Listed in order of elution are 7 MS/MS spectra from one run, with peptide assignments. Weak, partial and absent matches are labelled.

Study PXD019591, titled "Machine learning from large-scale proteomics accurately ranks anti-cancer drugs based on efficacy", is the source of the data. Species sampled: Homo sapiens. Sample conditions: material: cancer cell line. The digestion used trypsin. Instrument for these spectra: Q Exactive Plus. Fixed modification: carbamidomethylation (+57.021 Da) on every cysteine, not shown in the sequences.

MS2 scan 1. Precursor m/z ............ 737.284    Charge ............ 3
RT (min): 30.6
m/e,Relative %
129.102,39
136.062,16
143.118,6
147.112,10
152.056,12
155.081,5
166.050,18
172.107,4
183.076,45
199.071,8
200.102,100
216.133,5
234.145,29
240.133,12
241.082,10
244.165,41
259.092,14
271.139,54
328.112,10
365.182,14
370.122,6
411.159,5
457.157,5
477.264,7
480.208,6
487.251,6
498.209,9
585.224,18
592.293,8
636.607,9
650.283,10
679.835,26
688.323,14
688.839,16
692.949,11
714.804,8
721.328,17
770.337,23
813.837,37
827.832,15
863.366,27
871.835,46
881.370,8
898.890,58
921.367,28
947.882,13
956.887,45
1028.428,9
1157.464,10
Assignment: AQAVS(ph)EEEEEEEGKSSS(ph)PK
Confidence in the match: 0.85
Other candidates: AQAVS(ph)EEEEEEEGKS(ph)SSPK, probability 0.10; AQAVS(ph)EEEEEEEGKSS(ph)SPK, probability 0.05
Positional isomers that this scan does not fully resolve.
Peaks accounted for, assuming the first: 129.10 y1-H2O | 147.11 y1 | 172.11 a2 | 183.08 b2-NH3 | 200.10 b2 | 216.13 int KS | 241.08 int EE-H2O | 244.17 y2 | 259.09 int EE | 271.14 b3 | 411.16 y3 | 487.25 y5-H3PO4 | 585.22 y5 | 770.34 y7 | 871.84 y15-H3PO4++ | 881.37 y8-H2O | 921.37 y16-H3PO4++ | 956.89 y17-H3PO4++ | 1028.43 y9 | 1157.46 y10

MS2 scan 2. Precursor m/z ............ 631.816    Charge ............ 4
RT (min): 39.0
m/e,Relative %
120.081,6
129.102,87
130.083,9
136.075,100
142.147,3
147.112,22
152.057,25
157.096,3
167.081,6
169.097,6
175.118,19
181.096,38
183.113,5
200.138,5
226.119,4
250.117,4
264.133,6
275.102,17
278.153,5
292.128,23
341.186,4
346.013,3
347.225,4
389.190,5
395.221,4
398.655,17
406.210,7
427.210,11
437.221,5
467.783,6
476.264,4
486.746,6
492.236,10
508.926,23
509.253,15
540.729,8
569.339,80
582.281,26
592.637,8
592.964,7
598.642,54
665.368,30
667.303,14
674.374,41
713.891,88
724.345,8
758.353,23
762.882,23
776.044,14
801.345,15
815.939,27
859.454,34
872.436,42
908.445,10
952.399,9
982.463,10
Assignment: KAPSTSHSGFPPVANGPRS(ph)PPSLR
Confidence in the match: 0.90
Other candidates: none found
Peaks accounted for: 120.08 imm F | 175.12 y1 | 183.11 b2-NH3 | 200.14 b2 | 292.13 int SGF | 427.21 b9++ | 492.24 b10-NH3++ | 508.93 y14+++ | 569.34 y5 | 665.37 y13-H3PO4++ | 713.89 y14-H3PO4++ | 762.88 y14++ | 815.94 y16-H3PO4++ | 859.45 y17-H3PO4++ | 908.45 y17++ | 982.46 b10-H2O

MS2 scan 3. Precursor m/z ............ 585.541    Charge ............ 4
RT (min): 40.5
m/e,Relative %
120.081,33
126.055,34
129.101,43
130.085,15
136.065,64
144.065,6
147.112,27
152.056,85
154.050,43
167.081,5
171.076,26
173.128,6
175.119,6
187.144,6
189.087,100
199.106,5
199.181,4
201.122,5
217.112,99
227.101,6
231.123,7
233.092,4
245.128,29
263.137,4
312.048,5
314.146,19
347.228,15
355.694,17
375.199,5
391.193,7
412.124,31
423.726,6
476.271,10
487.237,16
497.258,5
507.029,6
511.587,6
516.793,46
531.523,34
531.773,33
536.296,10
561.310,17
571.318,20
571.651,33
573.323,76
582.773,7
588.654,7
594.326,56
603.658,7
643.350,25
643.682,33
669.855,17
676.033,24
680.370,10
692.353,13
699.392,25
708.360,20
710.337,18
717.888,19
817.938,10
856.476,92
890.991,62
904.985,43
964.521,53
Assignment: SEPFS(ph)PSLRPEPPKHPESIK
Confidence in the match: 0.95
Other candidates: none found
Peaks accounted for: 120.08 imm F | 129.10 y1-H2O | 130.09 y1-NH3 | 147.11 y1 | 189.09 a2 | 347.23 y3 | 355.69 y6++ | 412.12 int PFS(ph) | 476.27 y4 | 516.79 y9++ | 531.52 y18++++ | 531.77 y18++++ iso1 | 571.32 y15+++ | 571.65 y15+++ iso1 | 573.32 y5 | 680.37 int PSLRPE | 708.36 y18+++ | 856.48 y15++ | 890.99 y16-H3PO4++ | 964.52 y17-H3PO4++

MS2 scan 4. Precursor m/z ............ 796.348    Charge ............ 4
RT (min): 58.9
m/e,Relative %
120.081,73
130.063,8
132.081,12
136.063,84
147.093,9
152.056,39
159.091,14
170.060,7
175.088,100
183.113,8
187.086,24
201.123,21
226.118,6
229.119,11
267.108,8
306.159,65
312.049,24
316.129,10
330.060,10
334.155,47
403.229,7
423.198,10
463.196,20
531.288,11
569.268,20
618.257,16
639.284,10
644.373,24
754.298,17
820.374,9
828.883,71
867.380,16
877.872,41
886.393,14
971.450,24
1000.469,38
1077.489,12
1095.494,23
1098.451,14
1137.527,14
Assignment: FWEVISDEHGIDPTGTYHGDS(ph)DLQLDR
Confidence in the match: 0.90
Other candidates: none found
Peaks accounted for: 120.08 imm F | 159.09 imm W | 183.11 int IS-H2O | 201.12 int IS | 229.12 int EV | 267.11 int EH | 306.16 a2 | 316.13 int WE | 334.16 b2 | 403.23 y3 | 423.20 int HGID | 463.20 b3 | 531.29 y4 | 569.27 y10-H3PO4++ | 618.26 y10++ | 644.37 y5 | 828.88 y15-H3PO4++ | 877.87 y15++ | 886.39 y16-H3PO4++ | 971.45 y18-H3PO4++ | 1000.47 y9-H3PO4 | 1098.45 y9 | 1137.53 y10-H3PO4

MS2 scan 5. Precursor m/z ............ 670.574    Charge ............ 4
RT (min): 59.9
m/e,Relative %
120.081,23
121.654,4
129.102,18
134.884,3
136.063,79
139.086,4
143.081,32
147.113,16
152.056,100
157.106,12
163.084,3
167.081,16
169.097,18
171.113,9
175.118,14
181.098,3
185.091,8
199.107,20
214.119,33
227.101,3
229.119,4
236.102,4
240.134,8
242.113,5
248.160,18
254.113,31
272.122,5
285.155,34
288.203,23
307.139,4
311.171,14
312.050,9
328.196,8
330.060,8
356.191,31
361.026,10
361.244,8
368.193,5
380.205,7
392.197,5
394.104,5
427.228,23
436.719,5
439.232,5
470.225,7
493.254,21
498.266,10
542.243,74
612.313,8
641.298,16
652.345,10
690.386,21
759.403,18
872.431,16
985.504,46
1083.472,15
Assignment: AAAAAAAATMALAAPSSPTPES(ph)PTMLTK
Confidence in the match: 0.99
Other candidates: none found
Peaks accounted for: 129.10 y1-H2O | 143.08 b2 | 147.11 y1 | 167.08 int PS-H2O | 169.10 int AP | 171.11 int PT-CO | 181.10 int PT-H2O | 185.09 int PS | 199.11 int PT | 214.12 b3 | 227.10 int PE | 240.13 int AAP | 248.16 y2 | 254.11 int PSS-H2O | 272.12 int PSS | 285.16 b4 | 328.20 a5 | 356.19 b5 | 361.24 y3 | 380.21 y7-H3PO4++ | 427.23 b6 | 470.23 int PSSPT | 493.25 y9-H3PO4++ | 498.27 b7 | 542.24 y9++ | 641.30 y11++ | 652.35 b9-H2O | 690.39 y6 | 759.40 y7-H3PO4 | 872.43 b11 | 985.50 b12 | 1083.47 y9

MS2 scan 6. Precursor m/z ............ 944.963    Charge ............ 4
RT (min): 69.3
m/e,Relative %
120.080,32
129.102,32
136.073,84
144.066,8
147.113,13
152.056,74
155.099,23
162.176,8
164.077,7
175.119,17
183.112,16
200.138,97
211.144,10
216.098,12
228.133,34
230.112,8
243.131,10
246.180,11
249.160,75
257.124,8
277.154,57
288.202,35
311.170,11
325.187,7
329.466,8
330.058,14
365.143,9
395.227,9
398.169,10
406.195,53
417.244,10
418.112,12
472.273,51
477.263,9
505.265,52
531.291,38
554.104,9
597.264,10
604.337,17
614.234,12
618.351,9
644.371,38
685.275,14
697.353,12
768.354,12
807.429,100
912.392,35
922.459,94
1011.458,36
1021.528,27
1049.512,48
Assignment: YLEVVLNTLQQASQAQVDKSDYDM(ox)VDYLNELR
Confidence in the match: 0.90
Other candidates: none found
Peaks accounted for: 136.07 imm Y | 175.12 y1 | 200.14 int LN-CO | 216.10 int NT | 228.13 int LN | 243.13 int LE | 249.16 a2 | 257.12 int QQ | 277.15 b2 | 288.20 y2 | 406.20 b3 | 417.24 y3 | 505.27 b4 | 531.29 y4 | 604.34 b5 | 644.37 y5 | 807.43 y6 | 922.46 y7 | 1021.53 y8

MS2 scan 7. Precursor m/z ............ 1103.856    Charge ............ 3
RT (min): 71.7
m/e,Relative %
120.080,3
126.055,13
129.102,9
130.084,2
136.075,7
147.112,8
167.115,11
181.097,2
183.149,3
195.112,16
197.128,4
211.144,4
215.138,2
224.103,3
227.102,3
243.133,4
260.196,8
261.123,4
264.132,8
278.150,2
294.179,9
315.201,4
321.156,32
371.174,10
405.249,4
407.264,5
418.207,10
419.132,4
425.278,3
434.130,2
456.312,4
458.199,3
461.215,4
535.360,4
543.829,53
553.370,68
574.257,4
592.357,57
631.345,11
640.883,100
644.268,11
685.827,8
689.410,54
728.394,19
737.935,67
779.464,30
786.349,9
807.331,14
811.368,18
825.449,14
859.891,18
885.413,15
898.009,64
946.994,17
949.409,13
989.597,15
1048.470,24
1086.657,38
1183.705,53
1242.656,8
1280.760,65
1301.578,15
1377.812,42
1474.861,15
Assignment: YPLCSADAAVSTT(ph)PPGS(ph)PPPPPPLPEPPVLK
Confidence in the match: 0.50
Other candidates: YPLCSADAAVS(ph)TTPPGS(ph)PPPPPPLPEPPVLK, probability 0.30; YPLCSADAAVST(ph)TPPGS(ph)PPPPPPLPEPPVLK, probability 0.15
Positional isomers that this scan does not fully resolve.
Peaks accounted for, assuming the first: 129.10 y1-H2O | 130.08 y1-NH3 | 136.08 imm Y | 147.11 y1 | 183.15 int PL-CO | 195.11 int PP | 197.13 int PV | 211.14 int PL | 227.10 int PE | 260.20 y2 | 261.12 b2 | 294.18 int PPV | 371.17 int PLC | 405.25 int PPPL | 407.26 int PPVL | 419.13 int PPGS(ph) | 434.13 int CSAD | 456.31 y4 | 543.83 y10++ | 553.37 y5 | 592.36 y11++ | 631.35 int PPPLPE | 640.88 y12++ | 644.27 int PLCSAD | 689.41 y13++ | 737.94 y14++ | 779.46 y7 | 807.33 b7 | 898.01 y18-H3PO4++ | 946.99 y18++ | 949.41 b9 | 989.60 y9 | 1048.47 b10 | 1086.66 y10 | 1183.71 y11 | 1280.76 y12 | 1377.81 y13 | 1474.86 y14